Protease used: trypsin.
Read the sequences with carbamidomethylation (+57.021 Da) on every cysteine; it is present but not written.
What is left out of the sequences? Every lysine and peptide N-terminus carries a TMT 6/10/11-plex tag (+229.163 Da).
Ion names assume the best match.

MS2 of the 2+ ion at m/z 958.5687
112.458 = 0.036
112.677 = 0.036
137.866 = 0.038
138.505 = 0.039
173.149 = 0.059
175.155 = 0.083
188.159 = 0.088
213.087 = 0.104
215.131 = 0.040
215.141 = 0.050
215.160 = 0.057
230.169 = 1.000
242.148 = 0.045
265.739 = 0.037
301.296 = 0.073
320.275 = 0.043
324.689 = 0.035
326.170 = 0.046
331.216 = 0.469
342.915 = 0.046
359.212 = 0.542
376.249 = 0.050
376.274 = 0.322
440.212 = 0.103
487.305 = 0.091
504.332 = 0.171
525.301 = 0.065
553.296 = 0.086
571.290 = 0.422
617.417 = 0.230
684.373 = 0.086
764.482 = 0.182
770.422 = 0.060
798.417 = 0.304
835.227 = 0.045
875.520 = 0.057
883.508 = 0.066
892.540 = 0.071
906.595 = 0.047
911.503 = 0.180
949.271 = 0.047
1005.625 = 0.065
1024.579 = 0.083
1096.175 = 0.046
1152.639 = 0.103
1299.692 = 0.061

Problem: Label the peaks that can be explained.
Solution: 376.27 = y_1 +K; 504.33 = y_2 +Q; 617.42 = y_3 +L; 764.48 = y_4 +F; 892.54 = y_5 +Q; 1005.63 = y_6 +L; 359.21 = b_1 +E; 571.29 = b_3 +PD; 684.37 = b_4 +L; 798.42 = b_5 +N; 911.50 = b_6 +L; 1024.58 = b_7 +L; 1152.64 = b_8 +Q; 487.31 = y_2-NH3; 875.52 = y_5-NH3; 331.22 = a_1; 770.42 = a_5; 883.51 = a_6; 213.09 = internal PD; 242.15 = internal LQ; 326.17 = internal PDL; 440.21 = internal PDLN; 553.30 = internal PDLNL; 230.17 = tag ion

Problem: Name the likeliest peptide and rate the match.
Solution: EPDLNLLQFLQK
Match probability: 99%

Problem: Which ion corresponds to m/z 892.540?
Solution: For m/z 892.540, the assignment is y_5: the last 5 residues (QFLQK), charge 1+.

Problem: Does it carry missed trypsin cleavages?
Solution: There are none.